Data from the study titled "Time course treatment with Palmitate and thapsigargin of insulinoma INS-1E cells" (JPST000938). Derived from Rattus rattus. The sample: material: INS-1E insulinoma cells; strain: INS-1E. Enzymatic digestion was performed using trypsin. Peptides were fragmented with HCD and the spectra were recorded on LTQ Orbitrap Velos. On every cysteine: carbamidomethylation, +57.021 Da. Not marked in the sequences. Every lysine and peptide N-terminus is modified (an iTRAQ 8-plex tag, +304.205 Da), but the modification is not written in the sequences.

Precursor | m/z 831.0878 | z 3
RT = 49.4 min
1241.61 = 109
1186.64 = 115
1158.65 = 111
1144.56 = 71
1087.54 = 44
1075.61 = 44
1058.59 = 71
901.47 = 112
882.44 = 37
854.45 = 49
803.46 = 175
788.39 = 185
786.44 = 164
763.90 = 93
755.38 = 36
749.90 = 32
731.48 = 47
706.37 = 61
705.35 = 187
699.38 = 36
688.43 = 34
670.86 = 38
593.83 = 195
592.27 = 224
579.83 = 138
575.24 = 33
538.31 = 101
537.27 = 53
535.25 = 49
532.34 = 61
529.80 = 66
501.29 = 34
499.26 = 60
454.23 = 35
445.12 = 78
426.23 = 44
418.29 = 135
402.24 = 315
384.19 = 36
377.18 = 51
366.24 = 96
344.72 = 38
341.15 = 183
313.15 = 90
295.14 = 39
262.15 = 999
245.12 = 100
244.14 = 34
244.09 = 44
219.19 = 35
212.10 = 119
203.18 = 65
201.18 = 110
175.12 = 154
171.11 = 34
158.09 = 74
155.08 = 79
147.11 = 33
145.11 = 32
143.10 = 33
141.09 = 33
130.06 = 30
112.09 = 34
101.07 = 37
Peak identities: 101.07 immonium Q, 112.09 immonium R-NH3, 155.08 int(PG), 158.09 y1-NH3, 171.11 int(LG), 175.12 y1, 212.10 int(PGG), 244.09 int(GGE), 244.14 y2-H2O, 245.12 y2-NH3, 262.15 y2, 341.15 int(PGGE), 344.72 b3++, 377.18 y3, 384.19 int(PTGQ), 402.24 b4++, 418.29 b1, 454.23 int(PGGEL), 501.29 b6++, 529.80 b7++, 532.34 b2, 535.25 y5, 575.24 y6-NH3, 592.27 y6, 593.83 b8++, 670.86 b10++, 688.43 b3, 699.38 b11++, 705.35 y7, 755.38 b12-NH3++, 763.90 b12++, 786.44 b4-NH3, 788.39 y8-CH4SO, 803.46 b4, 901.47 y9-CH4SO, 1058.59 b7, 1087.54 y11-CH4SO, 1144.56 y12-CH4SO, 1158.65 a8, 1186.64 b8, 1241.61 y13-CH4SO
Sequences that fit:
1) LNRDPTGQPGGELM(ox)LGGTDSR: 98%
Monoisotopic mass: 2490.2440 Da
Precursor mass error: -1.0 ppm
Share of listed intensity explained: 78%
Bond coverage: 16 of 20
Source protein: Cathepsin D (Ctsd, P24268)
Observed mass: 2490.242 Da
Peptide ends: one end was not made by the enzyme
Order not shown by the fragments: P5-T6, P9-G10, L13-M14, G17-T18